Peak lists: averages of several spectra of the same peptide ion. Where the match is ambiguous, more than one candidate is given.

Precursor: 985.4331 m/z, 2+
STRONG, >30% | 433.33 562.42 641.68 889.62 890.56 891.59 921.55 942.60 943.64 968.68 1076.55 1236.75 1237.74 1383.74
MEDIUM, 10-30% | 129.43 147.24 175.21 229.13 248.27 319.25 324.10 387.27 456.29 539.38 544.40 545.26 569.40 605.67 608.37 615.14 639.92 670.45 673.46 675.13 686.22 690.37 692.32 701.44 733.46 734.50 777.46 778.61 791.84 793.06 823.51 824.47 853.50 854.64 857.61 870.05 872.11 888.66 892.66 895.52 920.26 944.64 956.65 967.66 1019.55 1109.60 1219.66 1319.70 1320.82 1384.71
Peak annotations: 1236.75 = y11, 1237.74 = y11+i, 1076.55 = y10, 562.42 = y5, 433.33 = y4, 1383.74 = y12, 690.37 = y6, 692.32 = y12^2, 248.27 = y2, 1384.71 = y12+i, 147.24 = y1, 544.40 = y5-H2O, 777.46 = y7, 1219.66 = y11-NH3, 387.27 = b4, 569.40 = b6-H2O, 1019.55 = y9, 319.25 = y3, 673.46 = y6-NH3, 456.29 = b5-H2O
Proposed peptide: GTLDSLM(+15.99)C(+57.02)GQNSQENATK (99%)
Share of listed intensity explained: 31%
Cleavages seen: 12 of 17

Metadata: Sample organism: Zea mays. Fragmentation was done with HCD. MS2 resolution: low (0.5 m/z tolerance).